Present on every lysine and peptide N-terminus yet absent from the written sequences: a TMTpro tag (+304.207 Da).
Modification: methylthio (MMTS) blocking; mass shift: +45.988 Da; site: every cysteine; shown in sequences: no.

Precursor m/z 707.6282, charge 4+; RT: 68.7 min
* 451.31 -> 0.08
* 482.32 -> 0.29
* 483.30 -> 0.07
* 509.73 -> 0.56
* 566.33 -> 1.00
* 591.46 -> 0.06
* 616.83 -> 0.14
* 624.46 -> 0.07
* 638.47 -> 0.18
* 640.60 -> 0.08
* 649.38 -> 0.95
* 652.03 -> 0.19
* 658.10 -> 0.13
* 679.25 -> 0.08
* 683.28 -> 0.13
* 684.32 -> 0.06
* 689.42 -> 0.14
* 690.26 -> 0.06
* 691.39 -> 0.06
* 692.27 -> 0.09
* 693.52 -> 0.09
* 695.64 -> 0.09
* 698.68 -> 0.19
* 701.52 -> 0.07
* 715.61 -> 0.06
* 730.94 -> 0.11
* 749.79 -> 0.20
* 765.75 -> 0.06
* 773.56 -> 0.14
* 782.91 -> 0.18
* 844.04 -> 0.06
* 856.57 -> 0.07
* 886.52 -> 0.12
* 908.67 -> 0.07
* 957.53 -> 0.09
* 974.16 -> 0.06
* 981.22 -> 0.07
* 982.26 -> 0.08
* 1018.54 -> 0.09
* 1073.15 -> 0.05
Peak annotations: 482.32 = y4, 483.30 = y4 isotope, 638.47 = y6, 649.38 = b9++, 658.10 = b15+++, 683.28 = b3, 684.32 = b3 isotope, 691.39 = y7-H2O, 730.94 = b17+++, 749.79 = b18+++, 782.91 = b19+++, 844.04 = y16++, 856.57 = y8, 886.52 = b13++, 908.67 = y17++, 957.53 = y9, 974.16 = y18++, 1073.15 = y20++
Plausible peptides:
1) SYQPTMEGVHTVHVTFAGVPIPR - 99%
Calculated monoisotopic mass: 2826.4812 Da; Intensity explained: 45%; Bonds covered: 11 of 22; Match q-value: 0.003; From protein: Filamin-A (FLNA, P21333); Position in protein: 445-467; Taxon: Homo sapiens; Neutral mass: 2826.484 Da; Stretches of unproven order: S1-Q3, P4-T5, G8-V9, H10-H13, F16-A17, P20-R23

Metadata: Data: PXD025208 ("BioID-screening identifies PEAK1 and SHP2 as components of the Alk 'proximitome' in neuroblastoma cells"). The sample was sourced from Homo sapiens. Digestion was done with trypsin. The fragmentation method was CID, and the measurements were made on Orbitrap Fusion Lumos. Fragments were measured at unit resolution, so match them within 0.5 m/z.